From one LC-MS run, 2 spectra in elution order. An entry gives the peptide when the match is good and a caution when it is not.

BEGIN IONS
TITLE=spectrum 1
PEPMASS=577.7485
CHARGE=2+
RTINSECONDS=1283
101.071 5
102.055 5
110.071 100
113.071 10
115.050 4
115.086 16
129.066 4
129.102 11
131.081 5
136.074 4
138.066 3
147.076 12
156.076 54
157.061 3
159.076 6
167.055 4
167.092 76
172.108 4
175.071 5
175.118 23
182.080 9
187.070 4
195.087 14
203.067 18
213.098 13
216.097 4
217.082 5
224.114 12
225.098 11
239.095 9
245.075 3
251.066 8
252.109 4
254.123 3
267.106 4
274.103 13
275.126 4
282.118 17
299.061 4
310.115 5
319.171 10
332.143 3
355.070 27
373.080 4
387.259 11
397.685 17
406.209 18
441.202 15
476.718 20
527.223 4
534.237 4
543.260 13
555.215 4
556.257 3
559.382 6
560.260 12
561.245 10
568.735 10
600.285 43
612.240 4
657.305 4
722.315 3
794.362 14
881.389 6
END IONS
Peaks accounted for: 175.118 y1; 319.171 y3; 406.209 y4; 543.260 y5; 600.285 y6; 794.362 y7; 397.685 y7++; 881.389 y8; 441.202 y8++; 476.718 y9++; 534.237 y10++; 203.067 b2; 274.103 b3; 555.215 b5; 612.240 b6; 175.071 a2; 527.223 a5; 568.735 precursor-H2O++; 131.081 AS-CO internal; 159.076 AS internal; 167.092 GH-CO internal; 187.070 DA internal; 195.087 GH internal; 224.114 H[+57.0215]G-CO internal; 225.098 HS internal; 252.109 H[+57.0215]G internal; 254.123 SH[+57.0215]-CO internal; 282.118 SH[+57.0215] internal; 110.071 imm H
Suggested sequence: SDASH[+57.0215]GHSGSR
How sure: 0.75
Competing matches: none found
Measured neutral mass: 1153.482 Da

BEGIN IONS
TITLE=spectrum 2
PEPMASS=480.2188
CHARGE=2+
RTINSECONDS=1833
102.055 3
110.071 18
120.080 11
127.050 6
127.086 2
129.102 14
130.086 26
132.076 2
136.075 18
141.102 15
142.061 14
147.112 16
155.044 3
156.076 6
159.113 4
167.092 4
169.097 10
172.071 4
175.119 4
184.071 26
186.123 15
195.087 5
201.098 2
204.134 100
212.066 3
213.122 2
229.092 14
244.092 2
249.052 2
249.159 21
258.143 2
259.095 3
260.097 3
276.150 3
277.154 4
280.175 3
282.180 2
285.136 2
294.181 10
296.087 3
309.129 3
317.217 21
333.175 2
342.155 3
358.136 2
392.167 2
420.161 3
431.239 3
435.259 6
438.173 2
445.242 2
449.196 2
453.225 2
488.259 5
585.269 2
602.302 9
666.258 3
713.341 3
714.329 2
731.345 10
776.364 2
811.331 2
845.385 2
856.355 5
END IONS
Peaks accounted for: 147.112 y1; 294.181 y2; 431.239 y3; 488.259 y4; 602.302 y5; 731.345 y6; 845.385 y7; 229.092 b2; 358.136 b3; 666.258 b6; 129.102 y1-H2O; 130.086 y1-NH3; 277.154 y2-NH3; 713.341 y6-H2O; 212.066 b2-NH3; 201.098 a2; 309.129 NGH internal; 342.155 GHF internal; 438.173 ENGH internal; 102.055 imm E; 110.071 imm H; 120.080 imm F
Suggested sequence: [+57.0215]-GNENGHFK
How sure: 0.85
Competing matches: none found
Calculated mass: 958.4257 Da
Precursor error: -2.8 ppm
Explained intensity: 33%
Backbone bonds with an ion: 7 of 7
Measured neutral mass: 958.423 Da

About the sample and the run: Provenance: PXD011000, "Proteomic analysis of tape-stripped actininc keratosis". Taxonomy: Homo sapiens. Sample details: material: tape-stripped skin stratum corneum; clinical group: normal skin. Cleaved with trypsin. Measured on Q Exactive (HCD).